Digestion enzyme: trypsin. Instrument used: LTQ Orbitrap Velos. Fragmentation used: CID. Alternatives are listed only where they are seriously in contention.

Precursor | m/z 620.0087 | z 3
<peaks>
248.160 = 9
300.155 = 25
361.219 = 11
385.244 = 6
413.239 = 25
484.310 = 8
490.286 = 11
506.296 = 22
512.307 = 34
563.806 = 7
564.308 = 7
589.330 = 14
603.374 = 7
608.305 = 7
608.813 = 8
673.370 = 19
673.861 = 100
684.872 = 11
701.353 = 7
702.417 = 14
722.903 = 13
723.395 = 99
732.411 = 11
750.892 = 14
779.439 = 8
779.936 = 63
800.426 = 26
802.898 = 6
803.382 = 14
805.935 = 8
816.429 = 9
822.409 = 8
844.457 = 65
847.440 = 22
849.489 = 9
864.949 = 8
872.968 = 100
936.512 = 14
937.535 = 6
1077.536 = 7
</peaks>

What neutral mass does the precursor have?
1857.004 Da, found by subtracting 1.00728 from the m/z and multiplying the difference by 3.

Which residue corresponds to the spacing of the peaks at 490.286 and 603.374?
The separation is 113.088, consistent with leucine or isoleucine (L/I) at residue mass 113.084.

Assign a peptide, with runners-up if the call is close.
IGELVIRTEDELLQ[+0.9840]TK
Probability: 98%

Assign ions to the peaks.
248.16 y2; 300.16 b3; 385.24 a4; 413.24 b4; 484.31 a5; 490.29 y4; 506.30 b9^2; 512.31 b5; 563.81 b10^2; 564.31 b10^2+i; 603.37 y5; 673.86 y11^2; 684.87 b12^2; 723.40 y12^2; 732.41 y6; 779.94 y13^2; 805.94 b14^2; 844.46 y14^2; 847.44 y7; 872.97 y15^2; 1077.54 y9

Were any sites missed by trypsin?
1 missed: after R7.